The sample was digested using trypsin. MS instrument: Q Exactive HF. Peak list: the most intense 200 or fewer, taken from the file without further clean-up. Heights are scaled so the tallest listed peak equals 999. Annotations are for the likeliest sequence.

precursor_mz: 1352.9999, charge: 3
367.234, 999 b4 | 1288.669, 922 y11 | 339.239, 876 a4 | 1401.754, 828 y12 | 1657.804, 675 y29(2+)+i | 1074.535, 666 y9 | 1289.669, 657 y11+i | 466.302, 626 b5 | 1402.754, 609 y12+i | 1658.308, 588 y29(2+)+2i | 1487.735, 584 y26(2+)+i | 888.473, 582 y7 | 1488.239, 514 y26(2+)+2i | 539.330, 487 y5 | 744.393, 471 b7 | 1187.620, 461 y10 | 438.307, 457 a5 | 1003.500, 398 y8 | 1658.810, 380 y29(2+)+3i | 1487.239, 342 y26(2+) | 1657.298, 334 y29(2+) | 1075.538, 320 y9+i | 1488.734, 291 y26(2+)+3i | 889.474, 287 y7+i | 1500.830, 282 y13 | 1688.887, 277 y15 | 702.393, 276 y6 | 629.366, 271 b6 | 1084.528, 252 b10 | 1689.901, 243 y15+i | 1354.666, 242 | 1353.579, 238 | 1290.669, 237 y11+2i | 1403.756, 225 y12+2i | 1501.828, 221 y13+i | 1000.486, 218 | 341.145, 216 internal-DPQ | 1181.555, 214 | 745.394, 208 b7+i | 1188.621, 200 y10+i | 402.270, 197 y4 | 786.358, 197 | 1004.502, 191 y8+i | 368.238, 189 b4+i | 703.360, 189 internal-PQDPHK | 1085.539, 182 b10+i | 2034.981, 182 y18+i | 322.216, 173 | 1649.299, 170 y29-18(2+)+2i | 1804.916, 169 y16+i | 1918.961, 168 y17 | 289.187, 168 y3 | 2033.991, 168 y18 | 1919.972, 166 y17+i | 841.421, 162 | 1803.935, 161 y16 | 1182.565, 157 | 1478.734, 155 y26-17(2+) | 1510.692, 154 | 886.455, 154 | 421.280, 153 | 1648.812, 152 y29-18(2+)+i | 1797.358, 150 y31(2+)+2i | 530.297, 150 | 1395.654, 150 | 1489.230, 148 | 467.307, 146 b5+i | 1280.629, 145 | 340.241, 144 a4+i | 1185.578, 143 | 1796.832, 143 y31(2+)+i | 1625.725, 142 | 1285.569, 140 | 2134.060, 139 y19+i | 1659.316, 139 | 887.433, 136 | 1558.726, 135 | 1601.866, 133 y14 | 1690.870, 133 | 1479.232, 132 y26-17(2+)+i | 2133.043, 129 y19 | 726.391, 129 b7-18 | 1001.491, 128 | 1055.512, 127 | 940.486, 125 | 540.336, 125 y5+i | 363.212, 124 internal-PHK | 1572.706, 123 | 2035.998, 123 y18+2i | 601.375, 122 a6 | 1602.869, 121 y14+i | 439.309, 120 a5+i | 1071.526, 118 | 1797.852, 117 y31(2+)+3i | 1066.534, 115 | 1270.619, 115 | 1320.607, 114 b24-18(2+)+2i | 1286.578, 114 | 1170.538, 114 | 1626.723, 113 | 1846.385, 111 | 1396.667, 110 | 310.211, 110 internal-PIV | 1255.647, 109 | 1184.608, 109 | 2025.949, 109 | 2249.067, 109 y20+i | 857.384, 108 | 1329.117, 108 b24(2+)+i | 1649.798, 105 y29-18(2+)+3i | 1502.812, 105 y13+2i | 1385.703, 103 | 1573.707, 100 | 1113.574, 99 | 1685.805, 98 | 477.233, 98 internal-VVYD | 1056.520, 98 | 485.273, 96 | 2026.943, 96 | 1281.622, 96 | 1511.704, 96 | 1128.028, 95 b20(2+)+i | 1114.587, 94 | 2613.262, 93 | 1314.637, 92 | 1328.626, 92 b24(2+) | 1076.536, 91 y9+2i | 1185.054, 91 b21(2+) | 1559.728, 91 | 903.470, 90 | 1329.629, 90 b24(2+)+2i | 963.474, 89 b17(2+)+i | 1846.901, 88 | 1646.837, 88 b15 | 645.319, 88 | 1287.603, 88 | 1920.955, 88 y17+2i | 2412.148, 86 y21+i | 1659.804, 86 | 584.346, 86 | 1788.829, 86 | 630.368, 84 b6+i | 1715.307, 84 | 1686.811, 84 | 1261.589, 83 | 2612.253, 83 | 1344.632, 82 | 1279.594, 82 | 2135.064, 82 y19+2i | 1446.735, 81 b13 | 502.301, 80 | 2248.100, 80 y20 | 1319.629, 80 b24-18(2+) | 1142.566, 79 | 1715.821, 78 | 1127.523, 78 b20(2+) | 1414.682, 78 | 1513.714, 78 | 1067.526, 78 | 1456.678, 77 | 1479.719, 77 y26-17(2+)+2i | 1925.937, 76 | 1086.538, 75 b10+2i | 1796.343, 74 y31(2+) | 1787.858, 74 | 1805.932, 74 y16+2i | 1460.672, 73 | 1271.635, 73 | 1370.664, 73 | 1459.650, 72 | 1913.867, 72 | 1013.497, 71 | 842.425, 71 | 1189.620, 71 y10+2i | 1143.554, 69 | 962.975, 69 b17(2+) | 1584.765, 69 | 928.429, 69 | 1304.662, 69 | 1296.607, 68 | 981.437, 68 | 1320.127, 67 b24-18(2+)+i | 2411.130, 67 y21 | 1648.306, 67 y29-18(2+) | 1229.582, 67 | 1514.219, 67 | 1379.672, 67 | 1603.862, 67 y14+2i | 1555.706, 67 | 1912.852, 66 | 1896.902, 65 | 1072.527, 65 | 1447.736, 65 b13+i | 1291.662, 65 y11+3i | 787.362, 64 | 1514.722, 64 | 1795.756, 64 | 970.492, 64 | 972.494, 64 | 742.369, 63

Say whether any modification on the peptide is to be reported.
Nope.

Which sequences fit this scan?
GPIVVYDPQDPHKSLYDVDDDSTVITLADWYHLAAK (confidence 99%)